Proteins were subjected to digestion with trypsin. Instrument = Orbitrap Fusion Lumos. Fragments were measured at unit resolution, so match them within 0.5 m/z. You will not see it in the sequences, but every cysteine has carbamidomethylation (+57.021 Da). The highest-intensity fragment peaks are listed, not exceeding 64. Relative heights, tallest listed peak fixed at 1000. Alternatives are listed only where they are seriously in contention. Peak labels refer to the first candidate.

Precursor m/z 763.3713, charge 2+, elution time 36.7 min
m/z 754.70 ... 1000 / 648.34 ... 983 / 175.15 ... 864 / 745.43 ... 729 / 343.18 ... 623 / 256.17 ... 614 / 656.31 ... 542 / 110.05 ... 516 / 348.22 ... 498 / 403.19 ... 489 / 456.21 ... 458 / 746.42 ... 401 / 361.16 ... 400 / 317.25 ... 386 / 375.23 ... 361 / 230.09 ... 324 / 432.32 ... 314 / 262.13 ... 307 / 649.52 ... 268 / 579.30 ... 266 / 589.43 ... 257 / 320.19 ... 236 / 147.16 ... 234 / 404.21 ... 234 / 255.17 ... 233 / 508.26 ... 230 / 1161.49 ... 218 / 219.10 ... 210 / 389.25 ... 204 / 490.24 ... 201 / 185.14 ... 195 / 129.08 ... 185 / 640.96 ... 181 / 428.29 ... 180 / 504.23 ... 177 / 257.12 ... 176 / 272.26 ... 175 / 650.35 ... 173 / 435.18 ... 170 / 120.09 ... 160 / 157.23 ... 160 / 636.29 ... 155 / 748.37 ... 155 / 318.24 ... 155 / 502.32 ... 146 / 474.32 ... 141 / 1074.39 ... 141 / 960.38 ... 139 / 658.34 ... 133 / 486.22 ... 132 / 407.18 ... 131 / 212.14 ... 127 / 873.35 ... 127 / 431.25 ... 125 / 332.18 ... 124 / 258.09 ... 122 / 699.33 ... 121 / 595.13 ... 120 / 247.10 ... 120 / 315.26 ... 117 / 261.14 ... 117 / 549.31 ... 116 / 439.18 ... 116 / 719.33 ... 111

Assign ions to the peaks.
m/z 175.15: y1
m/z 272.26: y2
m/z 456.21: y4
m/z 658.34: y11^2+
m/z 348.22: b3
m/z 435.18: b4
m/z 549.31: b5
m/z 636.29: b6
m/z 157.23: y1-H2O
m/z 255.17: y2-NH3
m/z 439.18: y4-NH3
m/z 1161.49: y10-NH3
m/z 320.19: a3
m/z 407.18: a4
m/z 754.70: parent-H2O^2+
m/z 110.05: immonium H
m/z 120.09: immonium F

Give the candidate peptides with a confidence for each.
[-17.0265]-QVHSNSFMRPSPR - very strong